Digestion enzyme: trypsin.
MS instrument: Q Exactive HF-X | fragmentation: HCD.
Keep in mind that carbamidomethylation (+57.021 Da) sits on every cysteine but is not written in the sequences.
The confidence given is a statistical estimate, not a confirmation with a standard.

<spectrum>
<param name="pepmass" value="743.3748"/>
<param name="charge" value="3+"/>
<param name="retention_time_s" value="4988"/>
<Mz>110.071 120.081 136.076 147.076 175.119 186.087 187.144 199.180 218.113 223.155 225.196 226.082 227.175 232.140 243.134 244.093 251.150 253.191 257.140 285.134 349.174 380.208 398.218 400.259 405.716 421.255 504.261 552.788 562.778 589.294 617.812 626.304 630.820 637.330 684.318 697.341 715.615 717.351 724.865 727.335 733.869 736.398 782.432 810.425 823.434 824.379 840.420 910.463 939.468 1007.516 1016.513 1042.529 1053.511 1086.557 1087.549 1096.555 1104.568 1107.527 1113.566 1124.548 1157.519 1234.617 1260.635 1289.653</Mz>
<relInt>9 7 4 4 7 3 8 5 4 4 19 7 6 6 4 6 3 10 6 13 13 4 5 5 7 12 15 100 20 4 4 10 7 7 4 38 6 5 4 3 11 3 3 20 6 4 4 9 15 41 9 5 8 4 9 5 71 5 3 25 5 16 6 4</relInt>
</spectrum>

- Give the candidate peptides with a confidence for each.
  HFIGGNALENAPPSSVTDFVR - very strong

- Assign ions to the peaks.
  110.071 imm. H, 120.081 imm. F, 175.119 y1+, 186.087 internal NA, 226.082 internal EN-H2O, 243.134 internal LE, 244.093 internal EN, 257.140 a2+, 285.134 b2+, 349.174 b7++, 380.208 b3-H2O+, 398.218 b3+, 405.716 b8++, 421.255 y3+, 504.261 y9++, 552.788 y10++, 562.778 b11++, 626.304 b6+, 637.330 y5+, 697.341 b7+, 736.398 y6+, 782.432 a8+, 810.425 b8+, 823.434 y7+, 910.463 y8+, 939.468 b9+, 1007.516 y9+, 1053.511 b10+, 1086.557 y10-H2O+, 1087.549 y10-NH3+, 1096.555 a11+, 1104.568 y10+, 1107.527 b11-NH3+, 1124.548 b11+, 1289.653 y12+

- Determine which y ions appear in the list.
  y1, y3, y5, y6, y7, y8, y9, y10 and y12.

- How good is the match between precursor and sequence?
  A theoretical m/z of 743.3747 puts the error at +0.2 ppm.